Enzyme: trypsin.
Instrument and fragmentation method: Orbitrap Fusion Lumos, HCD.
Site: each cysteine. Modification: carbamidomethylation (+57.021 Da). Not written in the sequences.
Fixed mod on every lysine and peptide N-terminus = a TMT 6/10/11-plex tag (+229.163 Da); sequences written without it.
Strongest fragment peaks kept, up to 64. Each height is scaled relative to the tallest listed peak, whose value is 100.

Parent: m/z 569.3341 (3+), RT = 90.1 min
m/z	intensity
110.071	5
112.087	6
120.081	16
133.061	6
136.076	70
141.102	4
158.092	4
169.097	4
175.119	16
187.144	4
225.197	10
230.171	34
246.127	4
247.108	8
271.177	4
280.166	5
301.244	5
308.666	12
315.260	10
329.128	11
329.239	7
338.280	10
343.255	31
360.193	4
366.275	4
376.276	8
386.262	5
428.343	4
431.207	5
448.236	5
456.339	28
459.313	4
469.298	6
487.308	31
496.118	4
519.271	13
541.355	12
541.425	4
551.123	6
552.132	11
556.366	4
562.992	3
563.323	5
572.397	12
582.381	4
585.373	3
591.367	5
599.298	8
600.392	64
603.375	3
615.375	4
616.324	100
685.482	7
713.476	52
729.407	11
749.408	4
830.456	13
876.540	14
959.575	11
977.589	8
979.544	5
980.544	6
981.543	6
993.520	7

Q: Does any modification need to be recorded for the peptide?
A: No reportable modification.

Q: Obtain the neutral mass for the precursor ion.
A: 1704.980 Da, calculated as (m/z − 1.00728) × 3.

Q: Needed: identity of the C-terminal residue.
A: Arginine (R).

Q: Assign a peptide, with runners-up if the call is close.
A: VGTLLYTLPACLR - 99%

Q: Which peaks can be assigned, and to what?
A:
imm. R-NH3 112.087
imm. Y 136.076
int(PA-CO) 141.102
y1-NH3+ 158.092
int(PA) 169.097
y1+ 175.119
tag ion 230.171
y2-NH3+ 271.177
a1+ 301.244
y5++ 308.666
int(PAC) 329.128
b1+ 329.239
b2+ 386.262
y3-NH3+ 431.207
y3+ 448.236
a3+ 459.313
b3-H2O+ 469.298
b3+ 487.308
y4+ 519.271
a4+ 572.397
b4-H2O+ 582.381
y5-NH3+ 599.298
b4+ 600.392
y5+ 616.324
a5+ 685.482
b5+ 713.476
y6+ 729.407
y7+ 830.456
b6+ 876.540
b7-H2O+ 959.575
b7+ 977.589
y8+ 993.520